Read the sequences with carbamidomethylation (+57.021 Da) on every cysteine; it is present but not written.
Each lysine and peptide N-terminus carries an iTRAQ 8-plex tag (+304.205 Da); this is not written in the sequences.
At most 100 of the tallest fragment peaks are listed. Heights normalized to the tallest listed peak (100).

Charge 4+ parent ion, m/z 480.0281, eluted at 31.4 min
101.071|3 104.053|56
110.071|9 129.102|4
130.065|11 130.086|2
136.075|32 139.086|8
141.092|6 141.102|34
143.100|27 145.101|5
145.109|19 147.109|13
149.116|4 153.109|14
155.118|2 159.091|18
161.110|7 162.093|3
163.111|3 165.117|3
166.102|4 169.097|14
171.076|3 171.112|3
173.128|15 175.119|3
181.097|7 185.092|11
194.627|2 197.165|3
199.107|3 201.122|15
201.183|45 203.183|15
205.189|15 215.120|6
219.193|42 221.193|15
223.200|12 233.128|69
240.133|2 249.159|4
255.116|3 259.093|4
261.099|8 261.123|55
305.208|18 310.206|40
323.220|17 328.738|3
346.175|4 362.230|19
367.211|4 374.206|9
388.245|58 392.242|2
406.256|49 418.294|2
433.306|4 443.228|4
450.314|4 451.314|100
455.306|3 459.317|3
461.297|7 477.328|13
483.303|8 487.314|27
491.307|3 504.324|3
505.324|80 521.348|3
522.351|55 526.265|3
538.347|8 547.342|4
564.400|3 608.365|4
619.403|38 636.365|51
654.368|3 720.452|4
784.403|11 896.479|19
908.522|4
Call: TVMPYISTTPAK
Probability correct: 0.99
Chemical formula: C73[13C]14H145N19[15N]2O24S | Theoretical neutral mass: 1916.0902 Da | Precursor error: -3.6 ppm | Intensity explained: 60% | Cleavages seen: 9 of 11 | Order not fixed by the main ion series: P4-Y5, S7-T8
Matched peaks: 104.05 = imm(M), 136.08 = imm(Y), 141.10 = internal PA-CO, 169.10 = internal PA, 171.11 = internal TP-CO, 173.13 = internal IS-CO, 181.10 = internal TP-H2O, 199.11 = internal TP, 201.12 = internal IS, 233.13 = internal PY-CO, 261.12 = internal PY, 305.21 = intact tag, 310.21 = y3++, 374.21 = internal PYI, 406.26 = b1, 433.31 = y1-H2O, 451.31 = y1, 477.33 = a2, 487.31 = b2-H2O, 505.32 = b2, 522.35 = y2, 608.37 = a3, 619.40 = y3, 636.37 = b3, 720.45 = y4, 896.48 = b5, 908.52 = y6

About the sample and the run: Protease: trypsin. Instrument | Q Exactive.